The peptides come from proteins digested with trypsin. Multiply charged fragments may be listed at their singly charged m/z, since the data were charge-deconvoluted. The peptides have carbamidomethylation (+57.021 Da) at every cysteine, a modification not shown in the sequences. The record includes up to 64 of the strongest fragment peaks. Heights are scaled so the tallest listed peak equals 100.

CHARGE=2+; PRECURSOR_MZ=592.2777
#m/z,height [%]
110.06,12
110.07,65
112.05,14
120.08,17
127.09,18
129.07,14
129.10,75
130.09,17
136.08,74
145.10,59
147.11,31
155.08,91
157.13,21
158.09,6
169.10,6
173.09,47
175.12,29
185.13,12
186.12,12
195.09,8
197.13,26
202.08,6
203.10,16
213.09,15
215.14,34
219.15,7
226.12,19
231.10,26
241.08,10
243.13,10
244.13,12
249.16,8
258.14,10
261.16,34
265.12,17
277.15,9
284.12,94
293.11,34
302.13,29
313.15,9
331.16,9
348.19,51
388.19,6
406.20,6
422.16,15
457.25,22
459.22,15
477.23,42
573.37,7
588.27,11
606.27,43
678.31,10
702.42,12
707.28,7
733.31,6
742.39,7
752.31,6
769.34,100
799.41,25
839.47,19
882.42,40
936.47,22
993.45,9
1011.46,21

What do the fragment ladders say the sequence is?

The precursor m/z of 592.2777 at charge 2+ translates to a neutral mass of 1182.541 Da.

y ladder, read from the C-terminal end, beginning with water plus a proton (19.018):
y1 147.11: +128.09 = K
y2 261.16: +114.05 = N
y3 348.19: +87.03 = S
y4 477.23: +129.04 = E
y5 606.27: +129.04 = E
y6 769.34: +163.07 = Y
y7 882.42: +113.08 = L/I
y8 1011.46: +129.04 = E
Final y -> MH+: 172.09 = a mass that would fit A + T

In the b series, reading runs from the N-terminus and begins at a proton (1.007):
b2 173.09: +172.08 = a mass that would fit A + T
b3 302.13: +129.04 = E

Partial sequence: {172.08}ELYEESNK. L stands for leucine or isoleucine, which have the same mass.

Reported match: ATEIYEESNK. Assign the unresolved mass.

172.08 = AT (calculated 172.085)
The peptide's calculated mass is 1182.540 Da.

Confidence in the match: 0.99
Interpreted peaks: y1-H2O (129.10) | y1-NH3 (130.09) | imm. Y (136.08) | a2 (145.10) | y1 (147.11) | b2-H2O (155.08) | b2 (173.09) | int SN (202.08) | int TE-CO (203.10) | int TE-H2O (213.09) | int EI-CO (215.14) | int TE (231.10) | int EI (243.13) | y2-NH3 (244.13) | int IY-CO (249.16) | y2 (261.16) | int YE-CO (265.12) | int IY (277.15) | b3-H2O (284.12) | int YE (293.11) | b3 (302.13) | y3-NH3 (331.16) | y3 (348.19) | int EIY-H2O (388.19) | int EIY (406.20) | int YEE (422.16) | y4-H2O (459.22) | y4 (477.23) | y5-H2O (588.27) | y5 (606.27) | y6-NH3 (752.31) | y6 (769.34) | y7 (882.42) | y8-H2O (993.45) | y8 (1011.46)